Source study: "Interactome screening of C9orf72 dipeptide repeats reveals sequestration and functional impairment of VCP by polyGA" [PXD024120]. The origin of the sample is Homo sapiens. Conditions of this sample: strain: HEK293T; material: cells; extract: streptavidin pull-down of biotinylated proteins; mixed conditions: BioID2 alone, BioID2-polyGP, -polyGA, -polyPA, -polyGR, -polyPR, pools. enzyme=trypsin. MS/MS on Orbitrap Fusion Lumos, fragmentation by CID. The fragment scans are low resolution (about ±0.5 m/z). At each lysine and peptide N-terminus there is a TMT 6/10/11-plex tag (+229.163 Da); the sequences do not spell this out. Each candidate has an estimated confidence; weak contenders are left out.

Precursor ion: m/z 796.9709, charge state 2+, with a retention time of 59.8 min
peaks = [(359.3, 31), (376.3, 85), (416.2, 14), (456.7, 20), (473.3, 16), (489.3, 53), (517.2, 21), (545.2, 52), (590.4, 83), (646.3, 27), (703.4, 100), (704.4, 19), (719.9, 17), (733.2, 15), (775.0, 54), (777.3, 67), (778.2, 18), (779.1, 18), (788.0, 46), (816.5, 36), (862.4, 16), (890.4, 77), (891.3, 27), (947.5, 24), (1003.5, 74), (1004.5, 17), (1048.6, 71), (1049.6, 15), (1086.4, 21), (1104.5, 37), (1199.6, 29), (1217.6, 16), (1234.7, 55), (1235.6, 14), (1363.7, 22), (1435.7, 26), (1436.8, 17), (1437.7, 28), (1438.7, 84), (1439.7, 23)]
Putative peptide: EGETMILTLK, probability 99%
Mods: only the fixed ones; Elemental formula: C65[13C]8H127N13[15N]2O21S; Precursor mass error: +0.7 ppm; Matched intensity: 77%; Residues the ladder does not order: none
Annotated peaks:
359.3  b1
376.3  y1
416.2  b2
489.3  y2
517.2  a3
545.2  b3
590.4  y3
646.3  b4
703.4  y4
704.4  y4 iso1
777.3  b5
778.2  b5 iso1
788.0  precursor-H2O²⁺
816.5  y5
862.4  a6
890.4  b6
891.3  b6 iso1
947.5  y6
1003.5  b7
1004.5  b7 iso1
1048.6  y7
1049.6  y7 iso1
1086.4  b8-H2O
1104.5  b8
1199.6  b9-H2O
1217.6  b9
1234.7  y9
1235.6  y9 iso1